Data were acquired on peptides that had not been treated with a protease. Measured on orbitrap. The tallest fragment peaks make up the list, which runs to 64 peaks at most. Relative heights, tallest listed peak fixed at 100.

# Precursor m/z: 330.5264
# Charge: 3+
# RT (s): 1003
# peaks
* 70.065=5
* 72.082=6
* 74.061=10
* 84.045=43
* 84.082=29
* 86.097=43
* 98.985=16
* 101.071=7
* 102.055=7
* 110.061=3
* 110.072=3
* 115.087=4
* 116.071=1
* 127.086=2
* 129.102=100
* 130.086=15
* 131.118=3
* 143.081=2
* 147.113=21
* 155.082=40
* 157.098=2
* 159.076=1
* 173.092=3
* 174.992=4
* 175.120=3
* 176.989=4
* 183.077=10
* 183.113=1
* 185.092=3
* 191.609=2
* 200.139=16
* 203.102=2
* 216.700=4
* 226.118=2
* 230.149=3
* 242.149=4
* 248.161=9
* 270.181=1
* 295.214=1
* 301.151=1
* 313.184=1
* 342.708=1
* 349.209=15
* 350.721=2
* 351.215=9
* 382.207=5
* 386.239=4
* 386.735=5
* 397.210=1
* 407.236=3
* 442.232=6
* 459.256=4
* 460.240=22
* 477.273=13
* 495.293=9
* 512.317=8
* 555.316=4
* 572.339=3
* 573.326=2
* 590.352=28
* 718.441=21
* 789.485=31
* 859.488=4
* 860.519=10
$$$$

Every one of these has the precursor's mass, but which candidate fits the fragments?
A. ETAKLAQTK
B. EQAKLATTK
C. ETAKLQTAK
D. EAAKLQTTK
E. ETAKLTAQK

D (EAAKLQTTK). The number of matched b and y ions is 4 for A, 5 for B, 3 for C, 9 for D and 3 for E.

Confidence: 99%
Annotation: 129.102 (y1-18), 84.045 (immonium E-18), 86.097 (immonium L/I), 789.485 (y7), 84.082 (immonium K-17), 590.352 (y5), 460.240 (y4-17), 718.441 (y6), 147.113 (y1), 200.139 (internal AK), 130.086 (y1-17), 349.209 (y3), 477.273 (y4), 183.077 (b2-18), 74.061 (y1^2+), 860.519 (y8), 495.293 (b5-18), 351.215 (y6-17^2+), 248.161 (y2), 101.071 (immonium Q), 102.055 (a1), 382.207 (b4-18), 386.735 (y7-17^2+), 115.087 (internal AA-28), 242.149 (internal LQ), 459.256 (y4-18), 386.239 (y7-18^2+), 185.092 (internal TT-18), 173.092 (a2), 230.149 (y2-18), 572.339 (y5-18), 203.102 (internal TT), 143.081 (internal AA), 350.721 (y6-18^2+), 191.609 (b4-18^2+), 573.326 (y5-17), 116.071 (y2-17^2+)